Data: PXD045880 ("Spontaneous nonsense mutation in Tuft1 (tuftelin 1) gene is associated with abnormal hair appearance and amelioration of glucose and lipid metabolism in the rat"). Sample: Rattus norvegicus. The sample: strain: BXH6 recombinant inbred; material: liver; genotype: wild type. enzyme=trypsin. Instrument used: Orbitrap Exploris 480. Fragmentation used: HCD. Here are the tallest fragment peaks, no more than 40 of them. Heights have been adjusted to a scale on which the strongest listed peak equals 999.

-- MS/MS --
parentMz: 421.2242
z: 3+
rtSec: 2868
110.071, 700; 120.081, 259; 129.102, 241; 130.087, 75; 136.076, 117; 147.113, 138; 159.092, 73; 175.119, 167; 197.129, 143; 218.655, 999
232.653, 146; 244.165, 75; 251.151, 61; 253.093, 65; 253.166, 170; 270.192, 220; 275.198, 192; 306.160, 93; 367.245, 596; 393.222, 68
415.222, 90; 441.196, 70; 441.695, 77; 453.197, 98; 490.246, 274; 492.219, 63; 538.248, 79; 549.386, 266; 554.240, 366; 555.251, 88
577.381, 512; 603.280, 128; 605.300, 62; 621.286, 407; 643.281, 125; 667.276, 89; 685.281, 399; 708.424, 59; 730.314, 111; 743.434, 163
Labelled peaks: 175.119 is y1 +R, 306.160 is y2 +M, 453.197 is y3 +M(+15.99), 554.240 is y4 +T, 685.281 is y5 +M, 270.192 is b2 +LR, 367.245 is b3 +P, 232.653 is b4++ +P, 577.381 is b5 +I, 708.424 is b6 +M, 490.246 is y4-CH4SO, 621.286 is y5-CH4SO, 667.276 is y5-H2O, 253.166 is b2-NH3, 549.386 is a5, 415.222 is precursor-H2O+++
What it could be:
#1 LRPPIMTM(+15.99)MR [0.80]
#2 LRPPIMTMM(+15.99)R [0.15]
The peaks do not settle the modification site.
Protein's organism: Rattus norvegicus